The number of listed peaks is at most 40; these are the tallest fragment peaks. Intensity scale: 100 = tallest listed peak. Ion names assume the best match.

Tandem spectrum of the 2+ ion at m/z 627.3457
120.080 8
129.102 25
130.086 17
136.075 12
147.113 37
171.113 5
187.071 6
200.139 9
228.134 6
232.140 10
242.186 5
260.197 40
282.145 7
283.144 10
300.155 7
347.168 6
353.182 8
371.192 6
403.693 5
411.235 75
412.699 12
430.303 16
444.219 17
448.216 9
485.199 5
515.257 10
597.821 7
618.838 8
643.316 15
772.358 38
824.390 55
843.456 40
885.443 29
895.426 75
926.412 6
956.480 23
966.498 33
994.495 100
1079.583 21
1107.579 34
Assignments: b9 994.495; b8 895.426; b3 411.235; b7 824.390; y8 843.456; y2 260.197; y1 147.113; b10 1107.579; a9 966.498; y1-H2O 129.102; a10 1079.583; y1-NH3 130.086; y4 430.303; b7^2+ 412.699; b8^2+ 448.216; parent-NH3^2+ 618.838; internal-DA 187.071; y2-H2O 242.186; internal-AV 171.113; b7-H2O^2+ 403.693; internal-PNSDA 485.199
Proposed peptide: [Delta:H(2)C(2)]-RLDPNSDAVIK [likely]

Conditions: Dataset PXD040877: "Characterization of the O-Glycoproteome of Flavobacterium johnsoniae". Species: Flavobacterium johnsoniae UW101. Recorded for this sample: strain: UW101; extract: SDS-PAGE gel bands, trypsin digest. Peptides were produced with trypsin as the protease. Data were collected on Orbitrap Fusion Lumos.